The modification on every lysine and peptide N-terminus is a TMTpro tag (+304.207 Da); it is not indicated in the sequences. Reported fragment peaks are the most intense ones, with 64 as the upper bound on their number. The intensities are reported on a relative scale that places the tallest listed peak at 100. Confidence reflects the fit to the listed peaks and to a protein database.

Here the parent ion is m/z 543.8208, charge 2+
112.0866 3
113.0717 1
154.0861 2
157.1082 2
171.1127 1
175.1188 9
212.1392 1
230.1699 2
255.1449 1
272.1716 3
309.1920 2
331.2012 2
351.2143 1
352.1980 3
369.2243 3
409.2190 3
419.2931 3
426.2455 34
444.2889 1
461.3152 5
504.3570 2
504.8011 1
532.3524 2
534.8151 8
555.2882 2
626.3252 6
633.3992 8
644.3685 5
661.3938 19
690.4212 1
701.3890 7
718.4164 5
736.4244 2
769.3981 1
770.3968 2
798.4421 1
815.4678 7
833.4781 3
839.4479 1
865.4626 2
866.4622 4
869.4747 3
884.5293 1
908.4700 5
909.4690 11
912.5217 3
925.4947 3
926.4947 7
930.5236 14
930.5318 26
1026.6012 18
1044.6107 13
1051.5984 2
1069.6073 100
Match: RAEGPPR
Conf.: confident
Mods: only the fixed ones
Molecular formula: C40[13C]7H80N14[15N]2O13
Calculated mass: 1085.6266 Da
Mass error: +0.4 ppm
Explained intensity: 39%
Observed mass: 1085.627 Da
Stretches of unproven order: none
Peak assignments: 112.0866 = imm R-NH3, 157.1082 = y1-H2O, 175.1188 = y1, 255.1449 = y2-NH3, 272.1716 = y2, 351.2143 = y3-H2O, 352.1980 = y3-NH3, 369.2243 = y3, 409.2190 = y4-NH3, 426.2455 = y4, 461.3152 = b1, 504.3570 = a2, 532.3524 = b2, 534.8151 = precursor-H2O^2+, 555.2882 = y5, 626.3252 = y6, 633.3992 = a3, 644.3685 = b3-NH3, 661.3938 = b3, 690.4212 = a4, 701.3890 = b4-NH3, 718.4164 = b4, 798.4421 = b5-NH3, 815.4678 = b5, 884.5293 = a6, 912.5217 = b6

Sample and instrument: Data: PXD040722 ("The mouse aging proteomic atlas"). The sample material stems from Mus musculus. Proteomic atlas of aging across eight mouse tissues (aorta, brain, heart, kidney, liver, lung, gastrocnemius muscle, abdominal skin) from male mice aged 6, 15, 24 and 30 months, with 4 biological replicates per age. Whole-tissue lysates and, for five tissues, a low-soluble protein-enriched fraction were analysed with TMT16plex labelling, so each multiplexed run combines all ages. Recorded for this sample: strain: C57BL/6J; genotype: wild type; mixed in run: ages 6, 15, 24 and 30 months. The digest was prepared with trypsin. The data come from Orbitrap Fusion Lumos.